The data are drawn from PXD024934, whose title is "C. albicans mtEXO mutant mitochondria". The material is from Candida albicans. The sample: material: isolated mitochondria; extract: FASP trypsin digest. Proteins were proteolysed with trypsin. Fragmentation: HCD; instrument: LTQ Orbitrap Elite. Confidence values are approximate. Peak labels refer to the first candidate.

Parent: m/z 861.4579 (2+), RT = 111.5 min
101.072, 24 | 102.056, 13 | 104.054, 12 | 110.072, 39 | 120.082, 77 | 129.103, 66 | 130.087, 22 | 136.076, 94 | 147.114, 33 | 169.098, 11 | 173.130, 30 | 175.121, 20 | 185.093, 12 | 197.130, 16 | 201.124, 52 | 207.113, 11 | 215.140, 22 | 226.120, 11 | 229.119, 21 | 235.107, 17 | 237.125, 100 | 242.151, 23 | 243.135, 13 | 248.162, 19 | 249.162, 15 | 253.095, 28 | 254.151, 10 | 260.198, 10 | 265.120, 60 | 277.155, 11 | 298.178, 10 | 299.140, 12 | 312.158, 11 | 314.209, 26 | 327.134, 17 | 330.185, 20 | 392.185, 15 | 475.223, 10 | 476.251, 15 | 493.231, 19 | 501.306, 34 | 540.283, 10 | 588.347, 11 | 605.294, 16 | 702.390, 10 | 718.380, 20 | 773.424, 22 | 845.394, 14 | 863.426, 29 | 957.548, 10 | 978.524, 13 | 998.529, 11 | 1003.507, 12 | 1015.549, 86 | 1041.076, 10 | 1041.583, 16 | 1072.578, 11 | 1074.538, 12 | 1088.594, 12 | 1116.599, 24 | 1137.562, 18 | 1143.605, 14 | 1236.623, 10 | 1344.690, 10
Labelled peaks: 102.056: Imm-E | 129.103: y1-18 | 130.087: y1-17 | 136.076: Imm-Y | 147.114: y1 | 237.125: a2 | 248.162: y2 | 265.120: b2 | 298.178: int PSI | 314.209: int SII | 392.185: int YLD | 475.223: b4-18 | 476.251: y4 | 493.231: b4 | 605.294: y5 | 718.380: y6 | 998.529: y9-17 | 1015.549: y9 | 1116.599: y10
Rank 1: TYLDLTPSIIENNTK
Conf.: confident
PTMs: none; Backbone bonds with an ion: 9 of 14; Protein match: Probable endonuclease LCL3 (LCL3, Q5AKW3); Residues: 46-60; Measured neutral mass: 1720.901 Da; Order taken from the database: T1-Y2, L3-D4, P7-I9